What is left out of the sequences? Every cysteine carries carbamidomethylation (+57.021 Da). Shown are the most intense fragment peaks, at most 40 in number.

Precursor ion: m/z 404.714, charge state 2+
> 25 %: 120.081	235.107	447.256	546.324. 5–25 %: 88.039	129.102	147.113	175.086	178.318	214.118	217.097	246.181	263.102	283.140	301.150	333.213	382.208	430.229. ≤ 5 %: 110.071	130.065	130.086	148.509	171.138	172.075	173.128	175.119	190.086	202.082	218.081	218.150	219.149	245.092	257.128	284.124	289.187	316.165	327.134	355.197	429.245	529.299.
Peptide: DFVNSVK
Estimated probability: 99%
Not ruled out: none
Mods: none; Backbone bonds with an ion: 5 of 6; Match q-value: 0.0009; Neutral mass: 807.413 Da; Residues whose order the peaks leave open: D1-F2
Peak annotations: {"235.107": "a2", "546.324": "y5", "120.081": "imm(F)", "447.256": "y4", "147.113": "y1", "283.140": "int(VNS-H2O)", "333.213": "y3", "301.150": "int(VNS)", "263.102": "b2", "129.102": "y1-H2O", "430.229": "y4-NH3", "246.181": "y2", "214.118": "int(VN)", "88.039": "a1", "202.082": "int(NS)", "130.086": "y1-NH3", "245.092": "b2-H2O", "529.299": "y5-NH3", "429.245": "y4-H2O"}

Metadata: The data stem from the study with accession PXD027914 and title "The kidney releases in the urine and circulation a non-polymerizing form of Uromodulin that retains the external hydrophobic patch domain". Recorded for this sample: organism: Homo sapiens; method: Orbitrap Fusion Lumos, trypsin digest, EThcD. Cleavage enzyme: trypsin. Fragmentation method: HCD.